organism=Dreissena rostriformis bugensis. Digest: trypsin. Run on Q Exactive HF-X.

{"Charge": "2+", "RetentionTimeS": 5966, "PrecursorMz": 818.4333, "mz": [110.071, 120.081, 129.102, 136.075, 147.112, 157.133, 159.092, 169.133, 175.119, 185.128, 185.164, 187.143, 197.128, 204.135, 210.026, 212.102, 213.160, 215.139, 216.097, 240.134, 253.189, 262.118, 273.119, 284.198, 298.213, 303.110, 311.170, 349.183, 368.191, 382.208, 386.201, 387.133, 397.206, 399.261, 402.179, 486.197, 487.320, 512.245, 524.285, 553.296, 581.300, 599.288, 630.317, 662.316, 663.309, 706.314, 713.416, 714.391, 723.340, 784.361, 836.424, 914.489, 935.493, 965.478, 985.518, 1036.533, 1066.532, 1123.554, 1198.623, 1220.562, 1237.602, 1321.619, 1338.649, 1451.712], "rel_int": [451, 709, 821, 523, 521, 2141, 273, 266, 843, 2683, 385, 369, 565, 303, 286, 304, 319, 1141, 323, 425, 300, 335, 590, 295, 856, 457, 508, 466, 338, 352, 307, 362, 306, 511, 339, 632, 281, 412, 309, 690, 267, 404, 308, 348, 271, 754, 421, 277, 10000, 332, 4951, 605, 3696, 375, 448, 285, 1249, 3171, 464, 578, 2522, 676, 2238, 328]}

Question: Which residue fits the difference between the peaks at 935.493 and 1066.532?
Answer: Difference 131.039, in line with methionine (M) (residue mass 131.040).

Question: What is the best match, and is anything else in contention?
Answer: AIITNGMVIPNYSSR (prob. 0.99)

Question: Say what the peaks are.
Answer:
mz,ion
175.119,y1
349.183,y3
512.245,y4
723.340,y6
836.424,y7
935.493,y8
1066.532,y9
1123.554,y10
1237.602,y11
1338.649,y12
185.128,b2
298.213,b3
399.261,b4
706.314,y6-NH3
1220.562,y11-NH3
1321.619,y12-NH3
553.296,b6-NH3
157.133,a2
185.164,internal-VI-CO
187.143,internal-IT-CO
197.128,internal-IT-H2O
212.102,internal-PN
213.160,internal-VI
215.139,internal-IT
216.097,internal-TN
273.119,internal-TNG
303.110,internal-NGM
386.201,internal-ITNG
402.179,internal-NGMV
136.075,immonium Y

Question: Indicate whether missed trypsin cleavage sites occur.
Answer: The peptide contains none.

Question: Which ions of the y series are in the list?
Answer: y1, y3, y4, y6, y7, y8, y9, y10, y11 and y12.